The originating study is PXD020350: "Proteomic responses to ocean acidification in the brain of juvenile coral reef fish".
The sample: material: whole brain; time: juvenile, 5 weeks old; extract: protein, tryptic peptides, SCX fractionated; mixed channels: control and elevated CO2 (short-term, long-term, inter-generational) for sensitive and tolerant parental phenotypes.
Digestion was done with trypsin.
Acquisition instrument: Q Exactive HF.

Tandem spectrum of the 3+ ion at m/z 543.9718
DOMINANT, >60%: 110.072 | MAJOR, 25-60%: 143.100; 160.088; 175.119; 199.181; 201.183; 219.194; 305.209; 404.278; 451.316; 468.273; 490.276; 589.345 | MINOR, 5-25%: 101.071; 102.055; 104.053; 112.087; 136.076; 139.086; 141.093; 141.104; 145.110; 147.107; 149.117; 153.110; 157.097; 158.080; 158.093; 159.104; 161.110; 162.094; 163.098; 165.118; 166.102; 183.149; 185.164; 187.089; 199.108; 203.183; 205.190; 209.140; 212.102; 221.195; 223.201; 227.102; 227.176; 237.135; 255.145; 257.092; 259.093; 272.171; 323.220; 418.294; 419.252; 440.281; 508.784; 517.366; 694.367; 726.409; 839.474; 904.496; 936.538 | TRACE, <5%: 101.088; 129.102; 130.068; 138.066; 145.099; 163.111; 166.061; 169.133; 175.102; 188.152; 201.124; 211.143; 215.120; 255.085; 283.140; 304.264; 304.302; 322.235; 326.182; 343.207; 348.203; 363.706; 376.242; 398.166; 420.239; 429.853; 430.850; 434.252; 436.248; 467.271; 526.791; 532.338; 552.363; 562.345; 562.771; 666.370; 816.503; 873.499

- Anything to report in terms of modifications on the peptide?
  Yes. What should be reported: an iTRAQ 8-plex tag on the N-terminus.

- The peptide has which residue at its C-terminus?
  R = arginine.

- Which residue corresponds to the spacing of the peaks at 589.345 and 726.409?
  Measured gap 137.064 versus residue mass 137.059: a match to histidine (H).

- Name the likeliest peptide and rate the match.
  (itraq8)-YPEPLHVFAPR
P(correct): 99%
Alternatives: none in contention

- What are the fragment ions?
  102.055: Imm-E, 110.072: Imm-H, 112.087: Imm-R-NH3, 136.076: Imm-Y, 158.093: y1-NH3+, 175.119: y1+, 255.145: y2-NH3+, 272.171: y2+, 305.209: whole tag, 326.182: y3-NH3+, 343.207: y3+, 348.203: internal PLH, 363.706: y6++, 440.281: a1+, 468.273: b1+, 490.276: y4+, 589.345: y5+, 666.370: a3+, 694.367: b3+, 726.409: y6+, 839.474: y7+, 904.496: b5+, 936.538: y8+

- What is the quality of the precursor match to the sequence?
  The theoretical m/z is 543.9733, which gives an error of -2.8 ppm.

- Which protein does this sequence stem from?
  DNA (cytosine-5)-methyltransferase (A0A3Q1FFF6), residues 1219 to 1229; it is shared, with other genes numbering 2.

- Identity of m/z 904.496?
  m/z 904.496 is due to b5+, that is, the first 5 residues (YPEPL), charge 1+.

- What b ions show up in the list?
  b1, b3 and b5.